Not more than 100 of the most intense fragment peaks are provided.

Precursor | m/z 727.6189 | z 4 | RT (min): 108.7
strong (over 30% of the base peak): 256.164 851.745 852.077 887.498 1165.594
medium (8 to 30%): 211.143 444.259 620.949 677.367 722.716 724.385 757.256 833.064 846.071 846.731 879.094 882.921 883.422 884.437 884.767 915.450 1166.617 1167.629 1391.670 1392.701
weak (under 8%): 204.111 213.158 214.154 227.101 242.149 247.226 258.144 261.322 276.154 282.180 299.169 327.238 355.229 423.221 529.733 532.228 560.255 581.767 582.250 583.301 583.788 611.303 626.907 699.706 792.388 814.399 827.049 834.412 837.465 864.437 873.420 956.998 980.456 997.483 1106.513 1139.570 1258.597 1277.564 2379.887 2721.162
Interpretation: AALVGGTTMIIDHVVPEPGSSLLTSFEK with a calcium ion in place of two protons (+37.947 Da); the site is not settled (prob. 40%)
Measured neutral mass: 2906.446 Da
Explained peaks: [(256.164, "b3"), (258.144, "y2-H2O"), (276.154, "y2"), (327.238, "a4"), (355.229, "b4"), (423.221, "y3"), (583.301, "y11²⁺"), (611.303, "y5"), (724.385, "y6"), (814.399, "y15²⁺"), (837.465, "y7"), (851.745, "y24³⁺"), (852.077, "y24³⁺ isotope"), (882.921, "y16²⁺"), (884.767, "y25³⁺"), (1165.594, "y11")]

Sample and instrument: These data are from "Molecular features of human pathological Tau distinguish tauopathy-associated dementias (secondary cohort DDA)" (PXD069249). Sample source (organism): Homo sapiens. Brain homogenised, sarkosyl-insoluble fraction isolated, FASP digestion with trypsin, C18 desalting; nanoLC (120 min gradient, C18) on Q Exactive, label-free DDA with HCD. The sample: material: brain tissue, Brodmann area 39; extract: sarkosyl-insoluble fraction; clinical group: Pick's disease. The sample was digested using trypsin. Mass spectrometer Q Exactive HF, fragmentation HCD.